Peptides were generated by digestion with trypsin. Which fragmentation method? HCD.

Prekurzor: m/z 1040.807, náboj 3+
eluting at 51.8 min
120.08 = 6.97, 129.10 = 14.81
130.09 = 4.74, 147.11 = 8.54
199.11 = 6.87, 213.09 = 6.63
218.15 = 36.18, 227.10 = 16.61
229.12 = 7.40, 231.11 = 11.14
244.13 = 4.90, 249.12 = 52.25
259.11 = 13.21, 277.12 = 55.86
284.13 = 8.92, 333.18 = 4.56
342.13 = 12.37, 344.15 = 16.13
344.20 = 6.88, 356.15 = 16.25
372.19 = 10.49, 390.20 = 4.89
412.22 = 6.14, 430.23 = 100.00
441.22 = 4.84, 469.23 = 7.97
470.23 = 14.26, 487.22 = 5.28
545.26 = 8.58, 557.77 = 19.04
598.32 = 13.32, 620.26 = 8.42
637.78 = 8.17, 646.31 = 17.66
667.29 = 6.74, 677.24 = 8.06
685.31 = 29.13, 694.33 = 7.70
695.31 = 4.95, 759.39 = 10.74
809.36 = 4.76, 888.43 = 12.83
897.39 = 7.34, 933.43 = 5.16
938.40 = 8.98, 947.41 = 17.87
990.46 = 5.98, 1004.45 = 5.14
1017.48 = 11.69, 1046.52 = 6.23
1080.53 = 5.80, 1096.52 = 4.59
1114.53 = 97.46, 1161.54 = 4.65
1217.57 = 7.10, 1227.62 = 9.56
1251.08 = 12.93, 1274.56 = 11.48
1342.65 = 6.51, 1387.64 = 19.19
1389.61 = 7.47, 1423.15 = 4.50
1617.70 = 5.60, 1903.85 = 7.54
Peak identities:
m/z 430.23: y4
m/z 1114.53: y10
m/z 277.12: b2
m/z 249.12: a2
m/z 218.15: y2
m/z 685.31: int PEEITD
m/z 557.77: y10^2+
m/z 947.41: b16^2+
m/z 646.31: y6
m/z 227.10: int PE
m/z 356.15: int PEE
m/z 344.15: int IDD
m/z 129.10: y1-H2O
m/z 470.23: int PEDK
m/z 598.32: int PEDKK
m/z 259.11: b2-H2O
m/z 1251.08: y22^2+
m/z 888.43: y8
m/z 342.13: int DPE
m/z 1017.48: y9
m/z 759.39: y7
m/z 372.19: b3-H2O
m/z 1227.62: y11
m/z 938.40: b16-H2O^2+
m/z 284.13: int PEG
m/z 545.26: y5
m/z 147.11: y1
m/z 620.26: b5
m/z 677.24: int PEGYDD
m/z 469.23: int IPEE
m/z 1903.85: y17
m/z 229.12: int ID
m/z 1217.57: b10
m/z 120.08: F immonium
m/z 199.11: int PE-CO
m/z 213.09: int DP
m/z 1342.65: y12
m/z 412.22: y4-H2O
m/z 1080.53: y19^2+
m/z 487.22: b4-H2O
m/z 244.13: int DK
m/z 390.20: b3
m/z 130.09: y1-NH3
m/z 1096.52: y10-H2O
m/z 333.18: y3
Shortlist:
1. EFIDDPEDKKPEGYDDIPEEITDPDAK 99%
Monoisotopic mass: 3119.3983 Da
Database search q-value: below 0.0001
Measured neutral mass: 3119.399 Da
Residues whose order the peaks leave open: E1-F2, P6-D8, P11-D15